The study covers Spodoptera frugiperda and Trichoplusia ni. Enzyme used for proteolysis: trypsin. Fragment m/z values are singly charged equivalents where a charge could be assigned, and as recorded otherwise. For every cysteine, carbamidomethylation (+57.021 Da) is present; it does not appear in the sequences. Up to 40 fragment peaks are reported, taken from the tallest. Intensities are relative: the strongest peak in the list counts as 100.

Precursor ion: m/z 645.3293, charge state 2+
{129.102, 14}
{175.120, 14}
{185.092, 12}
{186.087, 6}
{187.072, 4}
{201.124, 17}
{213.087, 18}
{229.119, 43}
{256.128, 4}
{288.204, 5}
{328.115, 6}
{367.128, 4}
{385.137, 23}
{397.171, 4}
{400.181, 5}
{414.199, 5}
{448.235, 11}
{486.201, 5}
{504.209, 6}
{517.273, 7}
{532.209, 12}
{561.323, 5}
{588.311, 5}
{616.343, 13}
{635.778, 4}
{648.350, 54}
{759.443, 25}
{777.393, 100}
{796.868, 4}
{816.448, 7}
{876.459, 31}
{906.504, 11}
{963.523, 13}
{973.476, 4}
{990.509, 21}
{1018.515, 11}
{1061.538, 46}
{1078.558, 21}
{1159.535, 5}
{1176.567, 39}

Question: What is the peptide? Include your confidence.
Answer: IDANVESLLCR 0.99

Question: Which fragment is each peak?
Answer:
- 175.12: y1+
- 186.09: internal-AN
- 187.07: internal-DA
- 201.12: a2+
- 229.12: b2+
- 397.17: b4-NH3+
- 400.18: internal-DANV
- 414.20: b4+
- 448.24: y3+
- 561.32: y4+
- 648.35: y5+
- 777.39: y6+
- 876.46: y7+
- 973.48: y8-NH3+
- 990.51: y8+
- 1061.54: y9+
- 1159.54: y10-NH3+
- 1176.57: y10+